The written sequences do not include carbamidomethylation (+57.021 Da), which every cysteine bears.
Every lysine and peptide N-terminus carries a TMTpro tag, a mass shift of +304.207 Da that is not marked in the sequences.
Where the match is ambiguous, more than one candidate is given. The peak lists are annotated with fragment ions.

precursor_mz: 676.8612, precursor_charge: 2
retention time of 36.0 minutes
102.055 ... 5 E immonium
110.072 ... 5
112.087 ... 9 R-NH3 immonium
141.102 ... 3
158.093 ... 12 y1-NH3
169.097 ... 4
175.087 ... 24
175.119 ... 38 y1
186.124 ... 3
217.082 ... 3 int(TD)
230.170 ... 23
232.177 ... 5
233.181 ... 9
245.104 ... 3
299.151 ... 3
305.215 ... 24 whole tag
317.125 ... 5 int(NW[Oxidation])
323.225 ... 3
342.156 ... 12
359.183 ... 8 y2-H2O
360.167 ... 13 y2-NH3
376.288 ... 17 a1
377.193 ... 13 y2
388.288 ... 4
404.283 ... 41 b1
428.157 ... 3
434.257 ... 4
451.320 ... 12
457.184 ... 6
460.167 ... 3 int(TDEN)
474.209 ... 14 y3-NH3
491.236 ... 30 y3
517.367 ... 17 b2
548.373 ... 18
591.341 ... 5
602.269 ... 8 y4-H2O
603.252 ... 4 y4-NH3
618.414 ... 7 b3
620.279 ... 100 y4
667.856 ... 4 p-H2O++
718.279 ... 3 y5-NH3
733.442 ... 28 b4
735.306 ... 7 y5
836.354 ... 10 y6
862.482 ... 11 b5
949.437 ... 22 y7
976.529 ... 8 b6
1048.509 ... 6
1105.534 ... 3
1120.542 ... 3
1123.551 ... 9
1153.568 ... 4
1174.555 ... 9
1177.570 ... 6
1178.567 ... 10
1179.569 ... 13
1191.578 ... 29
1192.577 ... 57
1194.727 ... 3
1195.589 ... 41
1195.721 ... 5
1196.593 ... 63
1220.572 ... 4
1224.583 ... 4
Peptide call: VITDENW[Oxidation]R (90%)
PTMs: oxidation on W7 | Chemical formula: C53[13C]7H94N14[15N]2O19 | Bonds covered: 7 of 7 | Protein's organism: Homo sapiens | Observed mass: 1351.708 Da | Order not shown by the fragments: none

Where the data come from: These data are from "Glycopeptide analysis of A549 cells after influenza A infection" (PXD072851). Conditions of this sample: organism: Homo sapiens; influenza A virus; strain: A549; material: cells; fraction: F14. Enzyme: trypsin. Precursor fragmentation: HCD.